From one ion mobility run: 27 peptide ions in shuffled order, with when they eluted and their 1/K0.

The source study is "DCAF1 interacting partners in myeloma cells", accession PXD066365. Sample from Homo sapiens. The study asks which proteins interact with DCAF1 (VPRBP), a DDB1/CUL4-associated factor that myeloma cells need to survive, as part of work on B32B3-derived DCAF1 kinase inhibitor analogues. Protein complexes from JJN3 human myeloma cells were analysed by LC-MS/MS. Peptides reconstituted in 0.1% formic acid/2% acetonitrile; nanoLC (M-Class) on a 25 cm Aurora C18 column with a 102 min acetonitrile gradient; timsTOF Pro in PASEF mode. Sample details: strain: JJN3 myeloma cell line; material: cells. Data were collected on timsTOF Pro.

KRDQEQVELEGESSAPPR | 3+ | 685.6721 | 39.7 min | 0.840
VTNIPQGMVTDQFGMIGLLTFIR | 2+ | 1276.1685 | 117.2 min | 1.333
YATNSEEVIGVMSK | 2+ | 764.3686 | 66.8 min | 0.986
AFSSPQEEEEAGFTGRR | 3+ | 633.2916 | 53.4 min | 0.887
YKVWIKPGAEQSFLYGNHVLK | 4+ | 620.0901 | 79.2 min | 0.914
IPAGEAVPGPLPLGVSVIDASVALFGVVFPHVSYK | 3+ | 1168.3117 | 119.1 min | 1.354
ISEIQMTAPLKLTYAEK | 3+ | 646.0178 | 84.7 min | 0.885
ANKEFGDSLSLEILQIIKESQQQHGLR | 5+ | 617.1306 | 103.9 min | 0.880
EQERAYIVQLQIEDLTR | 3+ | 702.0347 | 91.1 min | 0.880
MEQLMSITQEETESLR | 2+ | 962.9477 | 89.0 min | 1.117
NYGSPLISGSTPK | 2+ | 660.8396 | 56.1 min | 0.922
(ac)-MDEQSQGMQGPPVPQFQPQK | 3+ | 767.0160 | 88.9 min | 0.895
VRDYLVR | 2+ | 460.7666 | 37.5 min | 0.815
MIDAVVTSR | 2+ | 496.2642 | 48.9 min | 0.821
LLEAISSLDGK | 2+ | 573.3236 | 75.0 min | 0.891
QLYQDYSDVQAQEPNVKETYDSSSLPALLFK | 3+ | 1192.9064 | 100.3 min | 1.105
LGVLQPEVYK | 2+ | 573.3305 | 66.5 min | 0.861
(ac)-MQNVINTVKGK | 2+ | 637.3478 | 76.1 min | 0.952
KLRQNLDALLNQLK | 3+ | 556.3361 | 80.7 min | 0.794
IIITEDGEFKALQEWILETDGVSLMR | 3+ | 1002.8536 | 115.4 min | 1.207
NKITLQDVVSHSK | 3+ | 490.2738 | 47.6 min | 0.798
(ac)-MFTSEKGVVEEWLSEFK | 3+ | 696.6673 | 116.0 min | 0.917
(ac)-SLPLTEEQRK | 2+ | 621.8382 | 53.5 min | 0.918
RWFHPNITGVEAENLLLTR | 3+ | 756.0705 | 91.8 min | 0.912
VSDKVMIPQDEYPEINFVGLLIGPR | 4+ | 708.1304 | 111.1 min | 0.935
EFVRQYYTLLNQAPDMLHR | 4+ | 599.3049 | 92.9 min | 0.842
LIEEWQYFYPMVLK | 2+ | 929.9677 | 109.6 min | 1.131